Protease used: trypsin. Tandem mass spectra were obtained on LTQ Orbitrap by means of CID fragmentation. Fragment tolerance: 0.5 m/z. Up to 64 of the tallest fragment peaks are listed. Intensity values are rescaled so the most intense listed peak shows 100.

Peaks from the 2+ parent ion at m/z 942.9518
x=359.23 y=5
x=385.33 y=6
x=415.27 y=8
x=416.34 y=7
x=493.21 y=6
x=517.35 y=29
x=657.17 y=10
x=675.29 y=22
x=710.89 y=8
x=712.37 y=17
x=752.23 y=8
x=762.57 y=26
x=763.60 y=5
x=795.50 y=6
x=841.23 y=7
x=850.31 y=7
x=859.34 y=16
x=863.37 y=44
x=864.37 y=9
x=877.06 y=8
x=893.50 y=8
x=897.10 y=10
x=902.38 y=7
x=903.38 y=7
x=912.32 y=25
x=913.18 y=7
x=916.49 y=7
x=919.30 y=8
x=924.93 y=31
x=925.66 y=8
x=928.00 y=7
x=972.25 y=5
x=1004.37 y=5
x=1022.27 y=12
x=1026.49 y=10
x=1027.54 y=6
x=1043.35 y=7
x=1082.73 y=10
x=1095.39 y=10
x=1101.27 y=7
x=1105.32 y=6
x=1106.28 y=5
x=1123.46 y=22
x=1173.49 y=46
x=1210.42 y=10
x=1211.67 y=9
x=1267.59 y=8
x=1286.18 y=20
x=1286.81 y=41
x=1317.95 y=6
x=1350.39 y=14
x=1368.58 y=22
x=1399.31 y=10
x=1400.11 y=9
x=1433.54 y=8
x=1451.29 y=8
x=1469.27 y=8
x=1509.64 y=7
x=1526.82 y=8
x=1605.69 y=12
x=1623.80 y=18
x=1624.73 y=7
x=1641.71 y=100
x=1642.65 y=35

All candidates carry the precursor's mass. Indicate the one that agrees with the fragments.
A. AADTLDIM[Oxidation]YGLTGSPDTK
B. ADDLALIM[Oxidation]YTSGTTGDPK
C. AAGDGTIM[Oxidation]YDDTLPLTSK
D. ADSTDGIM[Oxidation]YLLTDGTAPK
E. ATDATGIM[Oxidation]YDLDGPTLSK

Candidate B: ADDLALIM[Oxidation]YTSGTTGDPK. b and y ion matches: 3 for A, 22 for B, 0 for C, 4 for D and 5 for E.

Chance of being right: 99%
Fragment assignments:
  359.23 y(3)
  415.27 b(4)
  517.35 y(5)
  675.29 y(7)
  712.37 b(7)
  859.34 b(8)
  863.37 y(9)
  864.37 y(9) M+1
  1004.37 b(9)-H2O
  1026.49 y(10)
  1027.54 y(10) M+1
  1123.46 b(10)
  1173.49 y(11)
  1210.42 b(11)
  1267.59 b(12)
  1368.58 b(13)
  1509.64 b(15)-NH3
  1641.71 b(16)
  1642.65 b(16) M+1